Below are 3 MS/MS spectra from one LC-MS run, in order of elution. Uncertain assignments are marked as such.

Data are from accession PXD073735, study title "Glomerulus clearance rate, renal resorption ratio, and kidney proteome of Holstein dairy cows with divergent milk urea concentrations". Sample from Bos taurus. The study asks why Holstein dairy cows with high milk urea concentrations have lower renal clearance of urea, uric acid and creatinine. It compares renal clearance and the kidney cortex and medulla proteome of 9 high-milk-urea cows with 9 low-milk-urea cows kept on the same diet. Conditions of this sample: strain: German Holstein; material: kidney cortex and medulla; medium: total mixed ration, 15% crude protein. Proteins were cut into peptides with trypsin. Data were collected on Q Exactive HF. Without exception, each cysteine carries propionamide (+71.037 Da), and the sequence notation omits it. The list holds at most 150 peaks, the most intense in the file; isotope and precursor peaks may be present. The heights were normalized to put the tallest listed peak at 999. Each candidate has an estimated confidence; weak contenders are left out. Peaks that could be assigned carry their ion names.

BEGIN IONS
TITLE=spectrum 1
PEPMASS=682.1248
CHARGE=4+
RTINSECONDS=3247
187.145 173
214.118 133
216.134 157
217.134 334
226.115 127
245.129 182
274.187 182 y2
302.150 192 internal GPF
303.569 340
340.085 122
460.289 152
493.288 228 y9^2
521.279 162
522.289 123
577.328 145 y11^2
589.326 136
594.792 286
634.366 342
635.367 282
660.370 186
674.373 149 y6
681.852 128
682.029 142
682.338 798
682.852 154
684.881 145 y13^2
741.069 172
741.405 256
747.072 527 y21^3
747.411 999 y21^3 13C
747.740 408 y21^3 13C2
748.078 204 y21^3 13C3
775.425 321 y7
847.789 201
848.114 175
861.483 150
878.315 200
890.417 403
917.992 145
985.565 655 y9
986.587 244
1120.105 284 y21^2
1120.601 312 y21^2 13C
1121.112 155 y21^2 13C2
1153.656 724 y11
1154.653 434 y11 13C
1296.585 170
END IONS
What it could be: {"LAGPFPATHYSTLSKPAPLTGTLEVR with an M+1 precursor": 0.60}
Measured neutral mass: 2724.470 Da (M+1 peak)

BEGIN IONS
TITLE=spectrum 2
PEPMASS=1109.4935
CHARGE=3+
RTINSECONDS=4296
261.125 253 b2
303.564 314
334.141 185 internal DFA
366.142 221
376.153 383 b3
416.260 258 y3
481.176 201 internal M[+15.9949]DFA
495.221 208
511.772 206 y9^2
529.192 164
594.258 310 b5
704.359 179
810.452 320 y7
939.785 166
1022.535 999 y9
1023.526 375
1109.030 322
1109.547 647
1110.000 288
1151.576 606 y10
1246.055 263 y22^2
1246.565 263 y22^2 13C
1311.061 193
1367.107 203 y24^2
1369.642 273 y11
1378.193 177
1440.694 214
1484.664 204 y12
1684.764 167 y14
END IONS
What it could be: {"LM[+15.9949]DFAIEAGDEEGTFSLDW[+31.9898]EPDSAHVQLR": 0.40}
Measured neutral mass: 3325.459 Da

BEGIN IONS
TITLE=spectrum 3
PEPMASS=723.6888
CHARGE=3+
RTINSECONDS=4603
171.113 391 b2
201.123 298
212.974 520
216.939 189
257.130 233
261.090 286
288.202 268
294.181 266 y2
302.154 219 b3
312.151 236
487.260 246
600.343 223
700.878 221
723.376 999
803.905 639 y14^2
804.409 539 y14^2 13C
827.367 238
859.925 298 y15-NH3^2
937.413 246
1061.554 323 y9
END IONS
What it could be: {"VAMMEPMLGFAHGQINFFK with an M+1 precursor": 0.90}
Monoisotopic mass: 2167.0417 Da; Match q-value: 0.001; From protein: DCC-interacting protein 13-beta (APPL2, Q1RMW4); Measured neutral mass: 2168.045 Da (M+1 peak); Order not fixed by the main ion series: V1-A2, M4-E5, P6-F10, A11-F17, F18-K19